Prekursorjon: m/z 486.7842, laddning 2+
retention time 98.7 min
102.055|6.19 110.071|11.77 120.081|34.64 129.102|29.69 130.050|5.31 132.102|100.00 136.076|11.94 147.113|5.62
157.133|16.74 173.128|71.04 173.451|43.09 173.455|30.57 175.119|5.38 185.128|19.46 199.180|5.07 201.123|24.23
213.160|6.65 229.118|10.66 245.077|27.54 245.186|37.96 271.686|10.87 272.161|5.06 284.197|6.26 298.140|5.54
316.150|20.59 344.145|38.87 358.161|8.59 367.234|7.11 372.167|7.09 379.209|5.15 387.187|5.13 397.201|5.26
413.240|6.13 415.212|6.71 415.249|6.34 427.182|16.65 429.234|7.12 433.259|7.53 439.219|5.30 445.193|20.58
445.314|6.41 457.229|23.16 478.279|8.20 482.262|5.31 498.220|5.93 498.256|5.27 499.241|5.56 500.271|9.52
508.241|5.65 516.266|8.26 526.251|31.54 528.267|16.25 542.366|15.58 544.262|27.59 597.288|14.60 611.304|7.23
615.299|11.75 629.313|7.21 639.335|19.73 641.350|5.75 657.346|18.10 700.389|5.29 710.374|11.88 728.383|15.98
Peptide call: SLDEVLALL - very strong
Chemical formula: C44H77N9O15 | Share of listed intensity explained: 61% | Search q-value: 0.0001 | Precursor neutral mass: 971.554 Da
Annotation:
102.055	imm. E
132.102	y1
157.133	int. LA-CO
173.128	a2
185.128	int. LA
201.123	b2
213.160	int. VL
229.118	int. LD
245.077	int. DE
245.186	y2
284.197	int. VLA
298.140	b3-H2O
316.150	b3
344.145	int. DEV
358.161	int. LDE
413.240	int. EVLA
427.182	b4-H2O
445.193	b4
457.229	int. LDEV
516.266	a5
526.251	b5-H2O
544.262	b5
639.335	b6-H2O
657.346	b6
700.389	a7
710.374	b7-H2O
728.383	b7

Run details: Organisms in this study: Sulfurospirillum multivorans and Sulfurospirillum cavolei NBRC 109482. Experimental condition: material: cells; extract: crude extract, short SDS gel cleanup. The sample was digested using trypsin. Acquisition: HCD on Orbitrap Fusion.